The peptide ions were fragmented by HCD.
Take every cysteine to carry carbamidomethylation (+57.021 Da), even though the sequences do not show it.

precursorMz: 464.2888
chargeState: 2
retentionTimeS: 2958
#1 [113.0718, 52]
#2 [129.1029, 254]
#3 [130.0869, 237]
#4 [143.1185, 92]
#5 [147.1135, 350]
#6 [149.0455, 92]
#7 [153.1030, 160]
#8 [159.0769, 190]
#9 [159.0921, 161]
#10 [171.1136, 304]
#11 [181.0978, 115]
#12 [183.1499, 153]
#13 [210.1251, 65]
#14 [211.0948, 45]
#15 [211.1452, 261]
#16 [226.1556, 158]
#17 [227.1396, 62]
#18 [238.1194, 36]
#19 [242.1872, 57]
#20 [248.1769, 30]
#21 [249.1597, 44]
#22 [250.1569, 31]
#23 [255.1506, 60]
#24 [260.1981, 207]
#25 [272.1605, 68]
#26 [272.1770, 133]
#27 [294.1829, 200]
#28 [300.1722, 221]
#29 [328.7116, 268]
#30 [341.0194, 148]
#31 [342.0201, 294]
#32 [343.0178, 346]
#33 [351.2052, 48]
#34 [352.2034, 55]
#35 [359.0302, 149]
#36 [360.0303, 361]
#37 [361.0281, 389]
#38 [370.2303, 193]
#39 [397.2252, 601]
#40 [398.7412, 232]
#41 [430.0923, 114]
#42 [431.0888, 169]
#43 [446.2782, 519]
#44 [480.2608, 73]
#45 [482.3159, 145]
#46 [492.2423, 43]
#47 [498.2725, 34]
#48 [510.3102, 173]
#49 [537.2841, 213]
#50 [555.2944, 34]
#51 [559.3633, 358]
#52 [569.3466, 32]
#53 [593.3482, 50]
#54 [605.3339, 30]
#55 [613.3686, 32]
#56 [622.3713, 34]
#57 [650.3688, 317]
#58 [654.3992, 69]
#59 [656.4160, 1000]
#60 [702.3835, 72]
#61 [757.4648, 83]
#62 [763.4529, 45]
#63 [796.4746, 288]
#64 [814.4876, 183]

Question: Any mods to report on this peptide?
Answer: No modification to report.

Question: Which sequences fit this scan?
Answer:
1) LGTPLWIK (prob. 0.99)

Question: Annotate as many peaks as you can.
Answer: 129.1029 [y1-H2O+]; 130.0869 [y1-NH3+]; 143.1185 [a2+]; 147.1135 [y1+]; 153.1030 [b2-H2O+]; 159.0769 [internal-GT]; 159.0921 [W immonium]; 171.1136 [b2+]; 183.1499 [internal-PL-CO]; 211.1452 [internal-PL]; 242.1872 [y2-H2O+]; 260.1981 [y2+]; 272.1605 [b3+]; 272.1770 [internal-LW-CO]; 300.1722 [internal-LW]; 328.7116 [y5++]; 351.2052 [b4-H2O+]; 370.2303 [y6-H2O++]; 397.2252 [internal-PLW]; 398.7412 [y7-H2O++]; 446.2782 [y3+]; 498.2725 [internal-TPLW]; 510.3102 [internal-PLWI]; 559.3633 [y4+]; 650.3688 [b6-H2O+]; 656.4160 [y5+]; 757.4648 [y6+]; 763.4529 [b7-H2O+]; 796.4746 [y7-H2O+]; 814.4876 [y7+]

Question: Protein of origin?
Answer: Clarin-1 (CLRN1, P58418), residues 28 to 35.